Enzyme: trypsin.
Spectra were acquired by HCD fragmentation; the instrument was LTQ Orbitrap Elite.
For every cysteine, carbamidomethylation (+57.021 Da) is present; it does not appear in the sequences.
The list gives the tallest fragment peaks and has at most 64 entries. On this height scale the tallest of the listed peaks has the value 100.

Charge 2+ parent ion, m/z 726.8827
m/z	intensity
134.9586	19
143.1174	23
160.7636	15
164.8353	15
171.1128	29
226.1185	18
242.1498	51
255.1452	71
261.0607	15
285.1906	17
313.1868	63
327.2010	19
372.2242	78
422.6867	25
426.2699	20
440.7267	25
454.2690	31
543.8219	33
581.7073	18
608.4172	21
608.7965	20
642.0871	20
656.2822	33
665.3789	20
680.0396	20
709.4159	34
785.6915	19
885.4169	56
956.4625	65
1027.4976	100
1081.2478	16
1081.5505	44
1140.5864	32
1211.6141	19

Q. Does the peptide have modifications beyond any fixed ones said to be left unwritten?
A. Nope.

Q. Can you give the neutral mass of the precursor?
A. It is 1451.751 Da, since (m/z − 1.00728) × 2 gives that value.

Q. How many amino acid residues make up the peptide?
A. The peptide is 15 residues long.

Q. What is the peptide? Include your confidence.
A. AVAALAAGGHFDPQK
Certainty: 0.99
Other contenders: nothing close

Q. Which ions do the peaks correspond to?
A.
mz,ion
1027.4976,y10+
372.2242,y3+
956.4625,y9+
313.1868,b4+
885.4169,y8+
242.1498,b3+
1081.5505,b12+
1140.5864,y11+
171.1128,b2+
143.1174,a2+
426.2699,b5+
1211.6141,y12+
327.2010,int(AALA)
226.1185,int(PQ)
285.1906,a4+